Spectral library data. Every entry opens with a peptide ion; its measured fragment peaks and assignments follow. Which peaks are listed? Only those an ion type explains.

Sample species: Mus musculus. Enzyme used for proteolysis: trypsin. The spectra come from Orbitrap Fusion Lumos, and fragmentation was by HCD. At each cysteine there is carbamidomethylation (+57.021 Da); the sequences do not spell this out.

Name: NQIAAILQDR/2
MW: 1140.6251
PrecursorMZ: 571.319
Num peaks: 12
101.072 8 imm(Q)
175.119 49 y1+
226.082 40 b2-NH3+
243.109 100 b2+
339.166 5 b3-NH3+
356.192 33 b3+
418.202 7 y3+
531.289 29 y4+
644.367 22 y5+
715.412 35 y6+
786.446 98 y7+
899.526 46 y8+
Confidence: 0.99

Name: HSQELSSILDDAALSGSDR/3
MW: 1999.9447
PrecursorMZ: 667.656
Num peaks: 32
110.071 12 imm(H)
173.128 8 int(LS-CO)
175.119 46 y1+
201.123 16 int(LS)
229.118 14 int(LD)
231.061 8 int(DD)
298.145 9 b5++
302.097 9 int(DDA)
344.145 37 int(LDD)
376.173 15 b7-H2O++
432.712 25 b8-H2O++
434.199 69 y4+
441.717 12 b8++
482.198 13 b4+
498.263 21 b9++
521.231 100 y5+
595.284 25 b5+
634.315 69 y6+
648.808 8 b12++
649.308 11 b12++ isotope
664.301 15 b6-H2O+
682.311 12 b6+
705.353 58 y7+
751.337 46 b7-H2O+
769.346 26 b7+
776.390 27 y8+
864.420 32 b8-H2O+
882.431 49 b8+
891.413 23 y9+
995.513 9 b9+
1006.443 43 y10+
1119.523 15 y11+
Confidence: 0.99